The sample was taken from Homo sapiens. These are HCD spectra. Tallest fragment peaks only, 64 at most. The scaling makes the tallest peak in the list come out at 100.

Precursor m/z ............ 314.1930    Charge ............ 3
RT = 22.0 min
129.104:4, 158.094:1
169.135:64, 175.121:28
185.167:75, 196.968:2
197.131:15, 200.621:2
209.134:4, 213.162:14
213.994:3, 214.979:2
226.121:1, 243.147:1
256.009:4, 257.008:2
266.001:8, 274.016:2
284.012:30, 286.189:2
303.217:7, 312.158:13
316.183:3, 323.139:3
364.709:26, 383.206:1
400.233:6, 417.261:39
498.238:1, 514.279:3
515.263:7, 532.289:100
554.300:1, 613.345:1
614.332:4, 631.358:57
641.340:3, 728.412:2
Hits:
#1 IVPVDNKR, probability 99%
Explained intensity: 88%
Bond coverage: 6 of 7
Neutral mass: 939.557 Da
Stretches of unproven order: I1-V2
Peak labels:
m/z 175.121: y(1)
m/z 303.217: y(2)
m/z 417.261: y(3)
m/z 209.134: y(3)²⁺
m/z 532.289: y(4)
m/z 631.358: y(5)
m/z 316.183: y(5)²⁺
m/z 728.412: y(6)
m/z 364.709: y(6)²⁺
m/z 213.162: b(2)
m/z 158.094: y(1)-NH3
m/z 286.189: y(2)-NH3
m/z 400.233: y(3)-NH3
m/z 200.621: y(3)-NH3²⁺
m/z 514.279: y(4)-H2O
m/z 515.263: y(4)-NH3
m/z 613.345: y(5)-H2O
m/z 614.332: y(5)-NH3
m/z 185.167: a(2)
m/z 169.135: internal-VP-CO
m/z 197.131: internal-VP
m/z 243.147: internal-NK
m/z 312.158: internal-PVD
m/z 554.300: internal-PVDNK